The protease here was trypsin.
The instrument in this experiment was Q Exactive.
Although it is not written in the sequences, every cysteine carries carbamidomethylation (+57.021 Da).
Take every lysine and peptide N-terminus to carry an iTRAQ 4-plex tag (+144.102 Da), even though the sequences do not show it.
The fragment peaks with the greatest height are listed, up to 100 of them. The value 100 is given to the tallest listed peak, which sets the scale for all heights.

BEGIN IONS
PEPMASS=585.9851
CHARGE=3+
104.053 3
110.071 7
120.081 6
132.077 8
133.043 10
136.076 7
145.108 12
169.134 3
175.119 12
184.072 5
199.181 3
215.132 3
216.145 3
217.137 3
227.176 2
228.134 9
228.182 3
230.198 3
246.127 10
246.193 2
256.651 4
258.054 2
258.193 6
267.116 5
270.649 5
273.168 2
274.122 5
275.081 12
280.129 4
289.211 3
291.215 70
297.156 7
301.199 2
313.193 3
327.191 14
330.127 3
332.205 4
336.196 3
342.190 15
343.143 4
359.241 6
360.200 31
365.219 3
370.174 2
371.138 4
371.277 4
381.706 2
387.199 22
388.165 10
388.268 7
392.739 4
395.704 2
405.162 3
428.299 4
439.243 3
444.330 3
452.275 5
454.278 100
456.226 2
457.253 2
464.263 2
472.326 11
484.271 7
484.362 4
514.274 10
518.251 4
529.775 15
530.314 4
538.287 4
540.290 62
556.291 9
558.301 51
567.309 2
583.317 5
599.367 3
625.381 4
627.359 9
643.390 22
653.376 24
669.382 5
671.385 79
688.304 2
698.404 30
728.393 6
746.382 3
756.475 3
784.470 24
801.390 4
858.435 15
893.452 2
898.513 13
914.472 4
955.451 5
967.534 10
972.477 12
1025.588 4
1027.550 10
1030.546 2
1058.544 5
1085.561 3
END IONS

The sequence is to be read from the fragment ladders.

Precursor: m/z 585.9851; charge: 3+; neutral mass: 1754.933 Da.

Stepping through the y ions from the C-terminus, beginning from water plus a proton (19.018):
y1 291.215: +272.197 = K(+144.10)
y2 454.278: +163.063 = Y
y4 698.404: +244.126 = possibly F + P, or L/I + M
y5 858.435: +160.031 = C(+57.02)
y6 972.477: +114.042 = N
y7 1085.561: +113.084 = L/I
How far from the last y ion to MH+? 670.38 = a stretch that the mass alone does not identify

Starting from a proton (1.007), the b series reads from the N-terminus:
b1 216.145: +215.138 = A with the terminal +144.10
b2 273.168: +57.023 = G
b3 360.200: +87.032 = S
b4 457.253: +97.053 = P
b5 558.301: +101.048 = T
b6 671.385: +113.084 = L/I
b7 784.470: +113.085 = L/I
b8 898.513: +114.043 = N
b9 1058.544: +160.031 = C(+57.02)

Sequence with mass gaps: AGSPTLLNC[244.126]YK. L stands for leucine or isoleucine, which have the same mass.

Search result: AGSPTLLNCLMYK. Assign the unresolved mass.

244.126 Da is LM, whose residues add up to 244.125.
The peptide's calculated mass is 1754.930 Da.

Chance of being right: 99%
Fragment annotation: 291.215 (y1), 454.278 (y2), 698.404 (y4), 858.435 (y5), 972.477 (y6), 1085.561 (y7), 514.274 (y12^3+), 216.145 (b1), 273.168 (b2), 360.200 (b3), 457.253 (b4), 558.301 (b5), 671.385 (b6), 784.470 (b7), 898.513 (b8), 1058.544 (b9), 567.309 (y3-H2O), 955.451 (y6-NH3), 342.190 (b3-H2O), 439.243 (b4-H2O), 540.290 (b5-H2O), 653.376 (b6-H2O), 332.205 (a3), 643.390 (a6), 756.475 (a7), 1030.546 (a9), 199.181 (int(LL-CO)), 227.176 (int(LL)), 228.134 (int(LN)), 246.127 (int(CL-CO)), 274.122 (int(CL)), 275.081 (int(NC)), 388.165 (int(LNC)), 405.162 (int(CLM)), 104.053 (imm. M), 133.043 (imm. C(cam)), 136.076 (imm. Y), 145.108 (tag ion)